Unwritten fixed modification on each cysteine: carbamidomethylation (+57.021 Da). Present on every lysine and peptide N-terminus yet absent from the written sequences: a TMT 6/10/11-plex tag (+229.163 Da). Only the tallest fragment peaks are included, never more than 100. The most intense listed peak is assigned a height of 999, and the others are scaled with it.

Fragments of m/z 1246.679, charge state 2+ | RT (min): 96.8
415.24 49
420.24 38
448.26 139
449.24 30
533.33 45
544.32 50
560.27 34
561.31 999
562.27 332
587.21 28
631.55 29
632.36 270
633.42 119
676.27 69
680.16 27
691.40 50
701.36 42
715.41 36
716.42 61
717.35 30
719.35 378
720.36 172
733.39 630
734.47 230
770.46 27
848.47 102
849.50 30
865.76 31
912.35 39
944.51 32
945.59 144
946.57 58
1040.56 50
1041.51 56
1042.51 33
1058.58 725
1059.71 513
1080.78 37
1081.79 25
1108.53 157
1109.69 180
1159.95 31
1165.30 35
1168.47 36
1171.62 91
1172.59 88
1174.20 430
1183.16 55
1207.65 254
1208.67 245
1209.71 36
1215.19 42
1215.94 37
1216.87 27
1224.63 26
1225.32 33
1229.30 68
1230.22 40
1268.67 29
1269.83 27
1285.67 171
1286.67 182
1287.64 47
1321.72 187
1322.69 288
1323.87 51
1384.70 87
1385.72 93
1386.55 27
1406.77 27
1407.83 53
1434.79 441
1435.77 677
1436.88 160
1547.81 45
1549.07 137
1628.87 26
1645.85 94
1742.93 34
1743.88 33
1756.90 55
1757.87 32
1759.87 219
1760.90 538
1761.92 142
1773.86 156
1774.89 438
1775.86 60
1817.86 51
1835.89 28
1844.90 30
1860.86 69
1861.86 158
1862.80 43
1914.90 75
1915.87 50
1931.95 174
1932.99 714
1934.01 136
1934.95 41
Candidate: AFLASPEYVNLPIN(deam)GNGKQ(deam) - favoured or AFLASPEYVNLPIN(deam)GN(deam)GKQ - outside chance
Taxon: Homo sapiens; Precursor neutral mass: 2491.343 Da
Fragment annotation, taking the likeliest candidate: 420.24 a2 | 448.26 b2 | 449.24 b2 isotope | 533.33 a3 | 561.31 b3 | 632.36 b4 | 633.42 b4 isotope | 676.27 y4 | 691.40 a5 | 701.36 b5-H2O | 715.41 y5-H2O | 716.42 y5-NH3 | 717.35 y5-NH3 isotope | 719.35 b5 | 720.36 b5 isotope | 733.39 y5 | 734.47 y5 isotope | 848.47 y6 | 849.50 y6 isotope | 944.51 y7-NH3 | 945.59 b7 | 946.57 b7 isotope | 1040.56 y8-H2O | 1041.51 y8-NH3 | 1042.51 y8-NH3 isotope | 1058.58 y8 | 1059.71 y8 isotope | 1108.53 b8 | 1171.62 y9 | 1207.65 b9 | 1268.67 y10-NH3 | 1269.83 y10-NH3 isotope | 1285.67 y10 | 1321.72 b10 | 1384.70 y11 | 1385.72 y11 isotope | 1406.77 a11 | 1434.79 b11 | 1547.81 y12 | 1742.93 b14-NH3 | 1743.88 b14-NH3 isotope | 1756.90 y14-NH3 | 1757.87 y14-NH3 isotope | 1759.87 b14 | 1773.86 y14 | 1860.86 y15 | 1914.90 y16-NH3 | 1915.87 y16-NH3 isotope | 1931.95 y16

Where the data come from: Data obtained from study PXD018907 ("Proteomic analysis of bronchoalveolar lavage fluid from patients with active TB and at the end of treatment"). The sample under study is from Homo sapiens. Conditions of this sample: material: bronchoalveolar lavage fluid supernatant; mixed groups: active TB pretreatment and end of treatment in one TMT set; extract: albumin and IgG depleted, C18 StageTip fractionated peptides; fraction: fraction 5. The digest was prepared with trypsin. Run on Orbitrap Fusion Lumos, fragmented with CID. MS2 resolution: low (0.5 m/z tolerance).